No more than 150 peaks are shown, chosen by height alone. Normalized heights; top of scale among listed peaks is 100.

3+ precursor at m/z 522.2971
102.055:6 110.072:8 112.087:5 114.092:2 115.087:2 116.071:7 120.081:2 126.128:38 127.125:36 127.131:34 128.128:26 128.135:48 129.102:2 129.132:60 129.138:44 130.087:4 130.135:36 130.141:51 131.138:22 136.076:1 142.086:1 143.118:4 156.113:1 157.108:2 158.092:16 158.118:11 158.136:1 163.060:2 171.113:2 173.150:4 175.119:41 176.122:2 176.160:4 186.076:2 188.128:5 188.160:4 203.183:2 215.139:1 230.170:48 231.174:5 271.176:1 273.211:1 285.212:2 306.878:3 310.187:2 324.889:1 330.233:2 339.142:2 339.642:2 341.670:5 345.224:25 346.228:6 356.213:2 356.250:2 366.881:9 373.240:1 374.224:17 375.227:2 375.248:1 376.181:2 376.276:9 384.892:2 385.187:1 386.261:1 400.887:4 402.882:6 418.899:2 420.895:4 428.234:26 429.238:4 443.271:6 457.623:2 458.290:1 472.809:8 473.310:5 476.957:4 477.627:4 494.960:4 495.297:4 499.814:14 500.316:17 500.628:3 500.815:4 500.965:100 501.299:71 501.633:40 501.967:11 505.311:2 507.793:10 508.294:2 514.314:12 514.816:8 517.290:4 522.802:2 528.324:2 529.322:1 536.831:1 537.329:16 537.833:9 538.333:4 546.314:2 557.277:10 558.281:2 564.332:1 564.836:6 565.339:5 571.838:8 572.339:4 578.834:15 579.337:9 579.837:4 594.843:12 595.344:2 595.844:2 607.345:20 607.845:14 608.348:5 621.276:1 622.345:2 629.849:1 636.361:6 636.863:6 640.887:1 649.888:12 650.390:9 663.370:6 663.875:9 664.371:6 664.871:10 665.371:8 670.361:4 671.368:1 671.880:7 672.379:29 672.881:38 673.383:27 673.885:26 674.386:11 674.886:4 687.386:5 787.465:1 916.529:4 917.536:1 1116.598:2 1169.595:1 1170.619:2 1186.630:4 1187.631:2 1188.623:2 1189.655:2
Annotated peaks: y(1) 175.119, y(3) 345.224, y(6)(2+) 472.809, y(7)(2+) 537.329, y(8)(2+) 594.843, b(3) 621.276, b(5)(2+) 546.314, y(1)-H2O 157.108, y(1)-NH3 158.092, y(2)-NH3 271.176, y(7)-H2O(2+) 528.324, b(2)-CH4SO 428.234, b(3)-CH4SO 557.277, b(4)-CH4SO 670.361, prec-CH4SO(3+) 500.965, imm. E 102.055, imm. R-NH3 112.087, cleaved tag 230.170, reporter 126.128, reporter 127.125, reporter 127.131, reporter 128.128, reporter 128.135, reporter 129.132, reporter 129.138, reporter 130.135, reporter 130.141, reporter 131.138, y(1) isotope 176.122, cleaved tag isotope 231.174, y(3) isotope 346.228, b(2)-CH4SO isotope 429.238, y(6)(2+) isotope 473.310, prec-CH4SO(3+) isotope 501.299, prec-CH4SO(3+) 2nd isotope 501.633, prec-CH4SO(3+) 3rd isotope 501.967, y(7)(2+) isotope 537.833, y(7)(2+) 2nd isotope 538.333, b(3)-CH4SO isotope 558.281, y(8)(2+) isotope 595.344, y(8)(2+) 2nd isotope 595.844, b(4)-CH4SO isotope 671.368
Peptide: (tmt)-M(ox)DELK(tmt)EGLR [0.99]
Elemental formula: C61[13C]8H119N15[15N]2O21S; Calculated mass: 1563.8696 Da; Precursor mass error: -0.1 ppm; Intensity explained: 60%; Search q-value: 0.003; Measured neutral mass: 1563.869 Da

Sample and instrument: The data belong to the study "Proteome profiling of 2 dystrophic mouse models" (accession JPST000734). The material is from Mus musculus. The sample: strain: C57BL/6 background; material: tibialis anterior muscle; health: mixed: healthy and Duchenne muscular dystrophy models; multiplexed genotypes: wild type, mdx, mdx52 (3 mice each); fraction: IEF fraction 59. Proteolytic enzyme: trypsin. Instrument: Q Exactive; fragmentation: HCD.